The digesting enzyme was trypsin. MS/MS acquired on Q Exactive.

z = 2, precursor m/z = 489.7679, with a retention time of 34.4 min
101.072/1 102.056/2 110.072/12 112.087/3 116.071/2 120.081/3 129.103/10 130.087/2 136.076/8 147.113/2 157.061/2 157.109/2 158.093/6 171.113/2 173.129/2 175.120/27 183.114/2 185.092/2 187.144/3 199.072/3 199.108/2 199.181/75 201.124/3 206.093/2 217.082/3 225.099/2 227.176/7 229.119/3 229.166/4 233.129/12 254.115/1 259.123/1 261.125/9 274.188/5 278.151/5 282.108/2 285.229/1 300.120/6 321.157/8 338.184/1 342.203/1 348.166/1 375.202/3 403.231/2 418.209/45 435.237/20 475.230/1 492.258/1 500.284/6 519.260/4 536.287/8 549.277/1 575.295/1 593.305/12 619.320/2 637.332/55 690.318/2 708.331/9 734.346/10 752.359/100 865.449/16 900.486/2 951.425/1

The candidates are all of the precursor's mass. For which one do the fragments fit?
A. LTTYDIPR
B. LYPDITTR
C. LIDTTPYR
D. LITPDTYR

It's C: LIDTTPYR.

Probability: 99%
What each peak is: 752.359 is y6, 199.181 is a2, 637.332 is y5, 418.209 is y3-NH3, 175.120 is y1, 435.237 is y3, 865.449 is y7, 233.129 is PY-CO internal, 734.346 is y6-H2O, 261.125 is PY internal, 321.157 is y2-NH3, 536.287 is y4, 136.076 is imm Y, 227.176 is b2, 158.093 is y1-NH3, 519.260 is y4-NH3, 201.124 is ID-CO internal, 112.087 is imm R-NH3, 229.119 is ID internal, 199.072 is DT-H2O internal, 217.082 is DT internal, 619.320 is y5-H2O, 157.109 is y1-H2O, 171.113 is TP-CO internal, 199.108 is TP internal, 342.203 is b3, 338.184 is y2